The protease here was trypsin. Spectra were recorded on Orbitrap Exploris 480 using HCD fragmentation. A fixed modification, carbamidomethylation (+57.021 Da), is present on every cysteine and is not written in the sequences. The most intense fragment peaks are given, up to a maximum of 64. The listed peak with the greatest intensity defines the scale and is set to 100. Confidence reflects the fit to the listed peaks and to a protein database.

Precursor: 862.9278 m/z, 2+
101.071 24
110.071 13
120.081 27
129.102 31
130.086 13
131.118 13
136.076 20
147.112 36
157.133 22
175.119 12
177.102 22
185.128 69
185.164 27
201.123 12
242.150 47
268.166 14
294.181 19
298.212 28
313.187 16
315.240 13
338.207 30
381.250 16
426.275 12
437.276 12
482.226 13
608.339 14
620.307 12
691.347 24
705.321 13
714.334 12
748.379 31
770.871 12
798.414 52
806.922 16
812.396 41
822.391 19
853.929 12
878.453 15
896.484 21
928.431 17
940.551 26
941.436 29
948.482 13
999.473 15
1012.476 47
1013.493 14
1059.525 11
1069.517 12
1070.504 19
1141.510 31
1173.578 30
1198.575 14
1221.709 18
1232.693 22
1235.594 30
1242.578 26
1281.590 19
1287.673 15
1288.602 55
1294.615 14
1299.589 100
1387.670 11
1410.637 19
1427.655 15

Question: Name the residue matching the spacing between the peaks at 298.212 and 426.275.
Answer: Peak-to-peak difference 128.063; matches glutamine (Q), residue mass 128.059.

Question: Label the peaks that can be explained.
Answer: y1+ +K 147.112; y2+ +F 294.181; y5+ +SNL 608.339; y7+ +GM[Oxidation] 812.396; y8+ +E 941.436; y9+ +A 1012.476; y10+ +E 1141.510; y11+ +T 1242.578; y12+ +G 1299.589; y13+ +Q 1427.655; y13++ 714.334; y14++ +L 770.871; b2+ +IA 185.128; b3+ +L 298.212; b4+ +Q 426.275; y1-H2O+ 129.102; y1-NH3+ 130.086; y9-CH4SO+ 948.482; y12-CH4SO+ 1235.594; y12-H2O+ 1281.590; y13-H2O++ 705.321; a2+ 157.133; p-H2O++ 853.929; int LQ 242.150; int ALQ 313.187; imm(Q) 101.071; imm(F) 120.081

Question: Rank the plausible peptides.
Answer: IALQGTEAEGM[Oxidation]SNLFK (confidence 0.99)